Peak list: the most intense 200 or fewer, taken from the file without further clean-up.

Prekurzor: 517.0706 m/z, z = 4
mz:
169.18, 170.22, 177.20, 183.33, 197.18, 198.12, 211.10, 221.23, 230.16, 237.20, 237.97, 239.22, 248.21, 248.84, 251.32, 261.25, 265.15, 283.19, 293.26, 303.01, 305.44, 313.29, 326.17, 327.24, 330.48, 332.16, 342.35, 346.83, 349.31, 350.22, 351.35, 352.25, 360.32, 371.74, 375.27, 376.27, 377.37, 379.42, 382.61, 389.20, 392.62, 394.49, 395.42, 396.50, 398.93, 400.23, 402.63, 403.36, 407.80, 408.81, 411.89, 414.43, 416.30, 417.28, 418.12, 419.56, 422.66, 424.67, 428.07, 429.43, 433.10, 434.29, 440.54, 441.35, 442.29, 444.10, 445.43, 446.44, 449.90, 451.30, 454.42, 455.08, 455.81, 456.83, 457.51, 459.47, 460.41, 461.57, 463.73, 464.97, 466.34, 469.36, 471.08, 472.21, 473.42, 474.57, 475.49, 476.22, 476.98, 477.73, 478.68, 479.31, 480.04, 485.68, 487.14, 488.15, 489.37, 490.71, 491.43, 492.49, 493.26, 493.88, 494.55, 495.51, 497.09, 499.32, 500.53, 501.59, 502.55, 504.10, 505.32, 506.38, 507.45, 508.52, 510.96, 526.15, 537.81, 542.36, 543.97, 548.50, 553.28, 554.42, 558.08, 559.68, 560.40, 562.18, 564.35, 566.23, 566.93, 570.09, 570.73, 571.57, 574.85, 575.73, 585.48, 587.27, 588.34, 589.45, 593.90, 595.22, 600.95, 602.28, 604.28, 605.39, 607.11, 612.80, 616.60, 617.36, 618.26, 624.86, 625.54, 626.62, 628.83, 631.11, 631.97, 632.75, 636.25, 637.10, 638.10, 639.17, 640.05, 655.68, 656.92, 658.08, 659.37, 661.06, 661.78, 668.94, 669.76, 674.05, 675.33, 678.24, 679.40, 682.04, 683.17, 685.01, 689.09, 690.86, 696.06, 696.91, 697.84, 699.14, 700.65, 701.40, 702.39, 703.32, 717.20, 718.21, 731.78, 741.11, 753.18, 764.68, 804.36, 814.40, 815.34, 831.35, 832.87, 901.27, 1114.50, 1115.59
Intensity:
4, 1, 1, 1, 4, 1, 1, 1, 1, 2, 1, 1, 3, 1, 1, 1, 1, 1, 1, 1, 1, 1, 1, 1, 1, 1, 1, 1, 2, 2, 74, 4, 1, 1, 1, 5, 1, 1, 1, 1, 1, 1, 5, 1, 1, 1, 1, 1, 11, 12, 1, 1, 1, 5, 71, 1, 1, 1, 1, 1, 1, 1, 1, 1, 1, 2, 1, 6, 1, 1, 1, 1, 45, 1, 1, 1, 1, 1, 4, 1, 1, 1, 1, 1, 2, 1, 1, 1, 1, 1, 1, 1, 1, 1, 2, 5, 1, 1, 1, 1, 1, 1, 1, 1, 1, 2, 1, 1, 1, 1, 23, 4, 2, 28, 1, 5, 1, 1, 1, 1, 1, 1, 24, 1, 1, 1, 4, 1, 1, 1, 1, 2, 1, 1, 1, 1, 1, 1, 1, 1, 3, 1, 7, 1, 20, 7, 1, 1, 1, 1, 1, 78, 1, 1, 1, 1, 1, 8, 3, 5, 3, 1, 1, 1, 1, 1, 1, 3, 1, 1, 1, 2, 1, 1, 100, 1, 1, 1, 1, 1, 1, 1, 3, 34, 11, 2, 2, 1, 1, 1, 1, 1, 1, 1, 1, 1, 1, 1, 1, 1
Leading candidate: (+229.16)-GK(+229.16)IEEVHLPVEK(+229.16)
Confidence in the match: 99%
Lower-ranked matches: none found
Precursor mass error: -0.9 ppm; Explained intensity: 71%; Backbone bonds with an ion: 7 of 11; Protein's organism: Homo sapiens; Measured neutral mass: 2064.253 Da
What each peak is: 351.35 y(4)++ or y(7)+++, 376.27 y(1), 377.37 y(1) M+1, 407.80 y(5)++, 418.12 b(7)+++, 455.81 b(8)+++, 505.32 y(2), 506.38 y(2) M+1, 508.52 b(5)++, 526.15 y(7)++, 558.08 b(6)++, 604.28 y(3), 605.39 y(3) M+1, 626.62 b(7)++, 683.17 b(8)++, 701.40 y(4), 702.39 y(4) M+1

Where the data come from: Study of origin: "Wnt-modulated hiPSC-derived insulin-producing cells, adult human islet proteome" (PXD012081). Sample from Homo sapiens. Sample details: run type: fraction series; material: hiPSC-derived pancreatic endocrine cells and adult pancreatic islets (mixed in TMT pool); extract: basic pH reversed-phase peptide fraction. Proteolysis: trypsin. The peptide ions were fragmented by CID; the mass spectrometer was Orbitrap Fusion. Low-resolution MS/MS; allow 0.5 m/z on fragment masses.